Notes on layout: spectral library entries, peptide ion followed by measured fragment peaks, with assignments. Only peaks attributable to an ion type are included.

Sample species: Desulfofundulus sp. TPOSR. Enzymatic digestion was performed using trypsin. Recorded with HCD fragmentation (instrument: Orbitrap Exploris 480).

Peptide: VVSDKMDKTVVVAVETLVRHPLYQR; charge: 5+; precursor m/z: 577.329
102.056[11] imm E
110.072[11] imm H
171.150[100] a2
173.130[12] int. TV-CO
175.120[9] y1
199.145[41] b2
201.126[15] int. TV
338.695[22] y5 2+
428.254[7] y10 3+
466.245[16] y3
502.763[10] b9 2+
503.265[16] int. KMDK
504.284[16] y12 3+
527.973[9] y13 3+
534.815[9] y8 2+
552.298[12] b10 2+
552.801[13] b10 2+ M+1
560.993[17] y14 3+
579.325[9] y4
591.358[12] y9 2+
594.019[7] y15 3+
601.822[7] b11 2+
641.876[49] y10 2+
676.392[8] y5
706.396[66] y11 2+
755.931[59] y12 2+
791.451[90] y13 2+
813.442[7] y6
840.986[61] y14 2+
890.516[34] y15 2+
1004.517[15] b9
Posterior probability: 99%